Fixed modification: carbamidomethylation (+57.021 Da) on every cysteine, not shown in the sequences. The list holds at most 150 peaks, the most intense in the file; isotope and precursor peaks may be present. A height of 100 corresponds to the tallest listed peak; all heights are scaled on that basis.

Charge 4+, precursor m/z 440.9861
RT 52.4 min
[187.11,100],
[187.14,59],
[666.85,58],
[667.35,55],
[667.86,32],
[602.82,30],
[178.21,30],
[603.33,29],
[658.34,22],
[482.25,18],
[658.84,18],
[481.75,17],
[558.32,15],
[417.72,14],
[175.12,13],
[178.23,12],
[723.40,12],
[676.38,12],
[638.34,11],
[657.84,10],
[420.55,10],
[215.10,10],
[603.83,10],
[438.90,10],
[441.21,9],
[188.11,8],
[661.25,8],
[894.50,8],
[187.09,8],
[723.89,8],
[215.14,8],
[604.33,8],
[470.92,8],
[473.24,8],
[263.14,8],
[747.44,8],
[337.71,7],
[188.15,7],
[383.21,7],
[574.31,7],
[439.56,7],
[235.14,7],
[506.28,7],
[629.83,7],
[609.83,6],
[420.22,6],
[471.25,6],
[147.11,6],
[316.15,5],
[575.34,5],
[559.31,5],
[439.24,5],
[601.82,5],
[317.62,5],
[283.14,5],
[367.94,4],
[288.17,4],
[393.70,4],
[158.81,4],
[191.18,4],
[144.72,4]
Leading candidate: DVTLQK[GG]QCVPFRR
Certainty: 0.99
Alternatives: none found
Modifications: a diglycine remnant of ubiquitin on K6
Molecular formula: C75H125N25O22S
Theoretical neutral mass: 1759.9152 Da
Intensity explained: 68%
Bonds covered: 9 of 12
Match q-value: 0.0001
Protein match: Large ribosomal subunit protein uL22 (RPL17, P18621)
Protein positions: 50-62
Neutral mass: 1759.915 Da
Peak annotations:
  175.12 y1
  187.11 a2
  187.14 int TL-CO
  188.11 a2 isotope
  188.15 int TL-CO isotope
  215.10 b2
  215.14 int TL
  288.17 y4++
  316.15 b3
  337.71 y5++
  417.72 y6++
  473.24 y7-NH3++
  481.75 y7++
  482.25 y7++ isotope
  558.32 y4-NH3
  575.34 y4
  602.82 y8++
  603.33 y8++ isotope
  603.83 y8++ 2nd isotope
  604.33 y8++ 3rd isotope
  658.34 y9-NH3++
  658.84 y9-NH3++ isotope
  666.85 y9++
  667.35 y9++ isotope
  667.86 y9++ 2nd isotope
  723.40 y10++

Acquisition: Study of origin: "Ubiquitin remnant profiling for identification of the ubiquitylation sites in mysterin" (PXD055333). Sample origin: Homo sapiens. The sample: strain: HEK293T; material: cells; genotype: mysterin ATPase mutant (K2426A/K2775A) overexpression; extract: K-ε-GG ubiquitin remnant peptide enrichment. The digest was prepared with trypsin. The peptide ions were fragmented by HCD; the mass spectrometer was Orbitrap Fusion Lumos.